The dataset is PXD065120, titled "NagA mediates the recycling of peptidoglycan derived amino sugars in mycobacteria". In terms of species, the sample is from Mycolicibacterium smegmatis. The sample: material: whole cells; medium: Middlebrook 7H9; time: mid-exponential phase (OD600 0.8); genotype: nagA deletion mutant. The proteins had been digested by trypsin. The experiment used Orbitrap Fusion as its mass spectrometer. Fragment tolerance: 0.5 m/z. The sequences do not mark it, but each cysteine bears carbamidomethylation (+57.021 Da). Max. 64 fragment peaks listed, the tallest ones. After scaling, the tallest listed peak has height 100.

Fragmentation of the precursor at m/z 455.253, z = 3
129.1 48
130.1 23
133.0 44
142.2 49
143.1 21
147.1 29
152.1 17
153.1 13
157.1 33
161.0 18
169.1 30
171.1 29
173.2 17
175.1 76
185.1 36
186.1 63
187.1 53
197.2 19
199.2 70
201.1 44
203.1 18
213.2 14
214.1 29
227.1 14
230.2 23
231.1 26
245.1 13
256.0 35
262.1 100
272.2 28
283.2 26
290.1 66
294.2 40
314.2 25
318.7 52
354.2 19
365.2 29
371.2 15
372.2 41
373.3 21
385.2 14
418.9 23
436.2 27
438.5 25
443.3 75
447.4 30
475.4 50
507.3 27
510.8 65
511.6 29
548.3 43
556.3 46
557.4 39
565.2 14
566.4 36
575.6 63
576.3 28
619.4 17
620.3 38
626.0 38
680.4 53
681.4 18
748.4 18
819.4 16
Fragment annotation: 175.1 (y1 +R); 565.2 (y4 +PHR); 283.2 (y4(2+)); 256.0 (y6(3+) +EA); 418.9 (y7(2+) +A); 475.4 (y8(2+) +L); 510.8 (y9(2+) +A); 575.6 (y10(2+) +E); 626.0 (y11(2+) +T); 157.1 (y1-H2O); 314.2 (y2-NH3); 619.4 (y5-NH3); 197.2 (b2-H2O)
Putative peptide: LTEALAEAPHRR (confidence 99%)
Theoretical neutral mass: 1362.7368 Da; Backbone bonds with an ion: 8 of 11; Observed mass: 1362.737 Da